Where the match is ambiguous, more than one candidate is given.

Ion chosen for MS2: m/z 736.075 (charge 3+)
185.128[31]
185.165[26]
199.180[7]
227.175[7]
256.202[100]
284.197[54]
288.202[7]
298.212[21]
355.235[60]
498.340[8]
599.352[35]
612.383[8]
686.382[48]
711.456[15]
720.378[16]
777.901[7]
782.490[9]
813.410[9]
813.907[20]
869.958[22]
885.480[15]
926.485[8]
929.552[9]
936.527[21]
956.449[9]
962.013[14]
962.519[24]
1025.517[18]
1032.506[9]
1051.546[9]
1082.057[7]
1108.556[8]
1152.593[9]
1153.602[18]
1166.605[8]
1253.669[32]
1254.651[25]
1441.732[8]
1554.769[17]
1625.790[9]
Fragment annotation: 599.352 y6; 686.382 y7; 936.527 y9; 1051.546 y10; 1152.593 y11; 1253.669 y12; 720.378 y14 2+; 1554.769 y15; 777.901 y15 2+; 1625.790 y16; 813.410 y16 2+; 869.958 y17 2+; 926.485 y18 2+; 962.013 y19 2+; 284.197 b2; 355.235 b3; 256.202 a2; 185.128 internal LA; 199.180 internal IL-CO; 227.175 internal IL; 298.212 internal LAI; 962.519 y19 2+ isotope
Putative peptide: [+57.0215]-ILAILADSVTTDHISPAGNIK
Posterior probability: 55%
Precursor neutral mass: 2205.203 Da

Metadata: Enzymatic digestion was performed using trypsin. Mass spectrometer Q Exactive HF, fragmentation HCD.